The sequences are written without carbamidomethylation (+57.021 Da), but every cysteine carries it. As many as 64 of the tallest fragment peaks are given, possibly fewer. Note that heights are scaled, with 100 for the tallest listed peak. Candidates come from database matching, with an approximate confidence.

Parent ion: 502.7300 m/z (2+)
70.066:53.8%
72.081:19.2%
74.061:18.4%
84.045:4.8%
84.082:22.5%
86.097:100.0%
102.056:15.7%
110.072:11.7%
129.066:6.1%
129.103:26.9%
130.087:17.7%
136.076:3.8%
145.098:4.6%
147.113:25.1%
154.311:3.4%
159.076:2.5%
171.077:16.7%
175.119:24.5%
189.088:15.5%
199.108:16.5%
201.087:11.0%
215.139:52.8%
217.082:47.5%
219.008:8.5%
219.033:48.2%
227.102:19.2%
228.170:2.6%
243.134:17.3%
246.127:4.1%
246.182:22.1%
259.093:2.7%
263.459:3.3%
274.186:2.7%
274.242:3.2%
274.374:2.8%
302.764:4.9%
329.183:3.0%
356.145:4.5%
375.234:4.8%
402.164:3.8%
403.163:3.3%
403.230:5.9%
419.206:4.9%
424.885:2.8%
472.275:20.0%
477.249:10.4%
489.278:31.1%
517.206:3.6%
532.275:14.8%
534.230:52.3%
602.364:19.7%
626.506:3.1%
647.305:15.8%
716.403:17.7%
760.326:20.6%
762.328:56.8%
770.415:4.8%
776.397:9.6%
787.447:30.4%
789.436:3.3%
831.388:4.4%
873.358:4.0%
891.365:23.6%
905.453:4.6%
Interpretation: LEDDEVER, 99%
Chemical formula: C40H65N11O19 | Calculated monoisotopic mass: 1003.4458 Da | Precursor mass error: -0.4 ppm | Backbone bonds with an ion: 6 of 7 | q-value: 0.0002
Assigned peaks:
72.081 imm. V
84.045 imm. E-18
86.097 imm. L/I
102.056 imm. E
175.119 y(1)
215.139 a(2)
243.134 b(2)
403.230 y(3)
532.275 y(4)
647.305 y(5)
762.328 y(6)
873.358 y(7)-18
891.365 y(7)
Looks chimeric with: TDANINTVR, 2+, precursor 502.26. Ions: b(2) 217.082, y(2) 274.186, y(3) 375.234, b(4) 402.164, y(4) 489.278, y(5) 602.364, y(6) 716.403, y(7) 787.447

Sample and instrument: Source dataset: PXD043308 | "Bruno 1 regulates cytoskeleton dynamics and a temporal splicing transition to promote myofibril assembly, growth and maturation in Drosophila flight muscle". Origin (species): Drosophila melanogaster. Recorded for this sample: material: flight muscle. Proteins were cut into peptides with trypsin. Spectra were acquired by HCD fragmentation; the instrument was Q Exactive HF.